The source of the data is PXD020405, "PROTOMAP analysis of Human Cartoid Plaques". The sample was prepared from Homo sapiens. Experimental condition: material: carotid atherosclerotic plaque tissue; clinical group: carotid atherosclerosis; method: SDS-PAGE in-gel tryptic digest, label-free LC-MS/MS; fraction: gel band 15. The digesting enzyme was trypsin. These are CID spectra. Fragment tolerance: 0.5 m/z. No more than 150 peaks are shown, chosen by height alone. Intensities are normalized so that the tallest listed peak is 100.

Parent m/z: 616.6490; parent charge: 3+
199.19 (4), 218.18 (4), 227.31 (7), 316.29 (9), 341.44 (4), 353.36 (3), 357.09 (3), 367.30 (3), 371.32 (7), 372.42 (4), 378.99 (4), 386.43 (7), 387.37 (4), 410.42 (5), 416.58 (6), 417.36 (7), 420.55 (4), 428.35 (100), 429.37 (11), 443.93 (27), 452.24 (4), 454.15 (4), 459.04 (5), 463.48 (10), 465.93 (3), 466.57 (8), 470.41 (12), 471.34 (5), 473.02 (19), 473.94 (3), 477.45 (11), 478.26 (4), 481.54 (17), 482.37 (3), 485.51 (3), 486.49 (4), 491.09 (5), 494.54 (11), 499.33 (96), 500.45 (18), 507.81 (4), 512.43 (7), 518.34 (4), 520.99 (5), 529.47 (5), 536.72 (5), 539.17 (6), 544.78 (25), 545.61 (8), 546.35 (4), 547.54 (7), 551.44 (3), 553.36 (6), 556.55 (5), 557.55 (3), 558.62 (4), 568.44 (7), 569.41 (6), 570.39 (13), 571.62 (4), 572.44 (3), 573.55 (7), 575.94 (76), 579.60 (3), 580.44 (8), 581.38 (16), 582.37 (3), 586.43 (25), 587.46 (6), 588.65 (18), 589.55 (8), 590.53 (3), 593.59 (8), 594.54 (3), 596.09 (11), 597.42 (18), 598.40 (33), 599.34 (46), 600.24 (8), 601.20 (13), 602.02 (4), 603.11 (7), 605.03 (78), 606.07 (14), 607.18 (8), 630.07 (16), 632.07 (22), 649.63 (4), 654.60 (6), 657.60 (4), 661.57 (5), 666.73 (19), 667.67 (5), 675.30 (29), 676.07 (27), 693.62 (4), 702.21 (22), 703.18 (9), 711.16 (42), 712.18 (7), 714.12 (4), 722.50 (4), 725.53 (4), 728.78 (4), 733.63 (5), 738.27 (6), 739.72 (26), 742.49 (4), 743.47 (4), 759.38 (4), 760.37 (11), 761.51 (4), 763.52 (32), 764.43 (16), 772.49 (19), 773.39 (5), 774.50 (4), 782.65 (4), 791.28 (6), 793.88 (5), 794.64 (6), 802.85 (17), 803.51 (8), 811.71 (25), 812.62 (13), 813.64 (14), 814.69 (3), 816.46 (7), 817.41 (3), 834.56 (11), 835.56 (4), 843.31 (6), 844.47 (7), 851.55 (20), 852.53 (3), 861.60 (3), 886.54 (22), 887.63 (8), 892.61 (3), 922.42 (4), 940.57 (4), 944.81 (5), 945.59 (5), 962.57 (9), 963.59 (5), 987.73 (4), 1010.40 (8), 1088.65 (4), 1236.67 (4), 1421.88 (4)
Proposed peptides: {"IISNASC[Propionamide]TTNC[Carbamidomethyl]LAPLAK": 0.80}
Neutral mass: 1846.925 Da
Annotated peaks: 428.35 y4 or b4, 499.33 y5 or b5, 711.16 y13(2+) or b13(2+), 675.30 y12(2+) or b12(2+), 443.93 y8(2+), 544.78 y10(2+), 811.71 y15(2+), 586.43 b6, 886.54 y8, 632.07 y11(2+), 851.55 b16(2+), 473.02 b9-H2O(2+), 772.49 y7, 760.37 b7, 494.54 y9(2+), 962.57 b9, 887.63 y8 13C, 227.31 b2, 587.46 b6 13C, 963.59 b9 13C, 773.39 y7 13C, 761.51 b7 13C, 218.18 y2, 199.19 a2, 1088.65 y10, 1236.67 b11